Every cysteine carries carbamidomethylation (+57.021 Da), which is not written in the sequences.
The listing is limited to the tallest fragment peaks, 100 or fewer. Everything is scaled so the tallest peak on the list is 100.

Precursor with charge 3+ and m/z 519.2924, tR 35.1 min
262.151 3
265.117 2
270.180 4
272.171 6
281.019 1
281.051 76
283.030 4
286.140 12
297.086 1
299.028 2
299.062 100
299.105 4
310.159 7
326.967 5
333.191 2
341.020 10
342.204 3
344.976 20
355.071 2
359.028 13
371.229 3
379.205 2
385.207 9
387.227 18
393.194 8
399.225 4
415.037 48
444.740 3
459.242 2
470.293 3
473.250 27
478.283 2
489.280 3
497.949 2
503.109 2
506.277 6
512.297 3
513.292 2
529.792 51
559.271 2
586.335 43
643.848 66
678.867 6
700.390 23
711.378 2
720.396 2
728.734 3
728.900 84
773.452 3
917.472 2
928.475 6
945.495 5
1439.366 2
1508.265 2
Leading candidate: VGLDIIGDMLTRPR, probability 99%
Monoisotopic mass: 1554.8552 Da
Error: +0.1 ppm
Measured neutral mass: 1554.855 Da
Order taken from the database: M9-R12, P13-R14
Explained peaks: 270.180 is b3, 272.171 is y2, 286.140 is GLD internal, 342.204 is LDI internal, 385.207 is b4, 387.227 is y6++, 399.225 is GLDI internal, 444.740 is y7++, 473.250 is y8++, 512.297 is y4-NH3, 513.292 is precursor-H2O+++, 529.792 is y9++, 586.335 is y10++, 643.848 is y11++, 700.390 is y12++, 728.900 is y13++, 773.452 is y6, 928.475 is y8-NH3, 945.495 is y8

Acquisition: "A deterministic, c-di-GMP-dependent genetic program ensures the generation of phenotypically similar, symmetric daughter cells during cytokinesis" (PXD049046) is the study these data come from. Biological source: Myxococcus xanthus. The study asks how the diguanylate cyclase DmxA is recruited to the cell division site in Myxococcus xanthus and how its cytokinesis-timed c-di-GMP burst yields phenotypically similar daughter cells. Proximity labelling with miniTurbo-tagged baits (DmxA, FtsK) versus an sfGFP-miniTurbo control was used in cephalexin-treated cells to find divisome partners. Sample conditions: material: cells; treatment: biotin 100 µM and cephalexin 35 µg/ml; time: 4 h; medium: 1% CTT liquid medium; extract: streptavidin enrichment of biotinylated proteins, on-bead tryptic digest. For digestion, trypsin was used. Spectra were acquired by HCD fragmentation; the instrument was Orbitrap Exploris 480.